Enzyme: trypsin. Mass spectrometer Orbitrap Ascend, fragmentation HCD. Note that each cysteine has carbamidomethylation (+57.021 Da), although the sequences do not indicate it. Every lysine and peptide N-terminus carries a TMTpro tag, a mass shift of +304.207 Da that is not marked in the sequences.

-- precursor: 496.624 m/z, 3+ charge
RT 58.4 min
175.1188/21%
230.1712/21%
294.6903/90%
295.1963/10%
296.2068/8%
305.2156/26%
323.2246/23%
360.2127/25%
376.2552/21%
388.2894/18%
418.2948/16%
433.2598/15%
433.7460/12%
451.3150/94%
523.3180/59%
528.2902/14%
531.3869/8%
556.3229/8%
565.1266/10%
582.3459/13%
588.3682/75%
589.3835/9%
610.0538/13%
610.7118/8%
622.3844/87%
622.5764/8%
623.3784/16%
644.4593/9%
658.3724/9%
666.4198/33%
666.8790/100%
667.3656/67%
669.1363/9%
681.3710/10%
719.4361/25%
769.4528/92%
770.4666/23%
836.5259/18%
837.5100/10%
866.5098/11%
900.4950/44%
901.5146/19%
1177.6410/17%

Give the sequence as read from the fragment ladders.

Converting the precursor at m/z 496.624 (3+) to neutral mass gives 1486.850 Da.

The b series goes from the N-terminus, and its starting value is a proton (1.007):
b1 376.2552: +375.2479 = A with the terminal +304.21
b2 523.3180: +147.0628 = F
b3 622.3844: +99.0664 = V
b4 769.4528: +147.0684 = F
b5 900.4950: +131.0422 = M
From the last b ion up to MH+ less water: 569.35 = a gap that fits H + K(+304.21) (order open)

From these steps alone: AFVFM[569.35 Da].

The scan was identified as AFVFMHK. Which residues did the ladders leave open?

The gap of 569.35 is HK[+304.2071], calculated 569.361.
Total: 1486.862 Da calculated, 1486.850 Da from the precursor.

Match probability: 99%
Peak labels: [(451.3150, "y1+"), (588.3682, "y2+"), (294.6903, "y2++"), (360.2127, "y3++"), (433.7460, "y4++"), (376.2552, "b1+"), (523.3180, "b2+"), (622.3844, "b3+"), (769.4528, "b4+"), (900.4950, "b5+"), (305.2156, "tag ion")]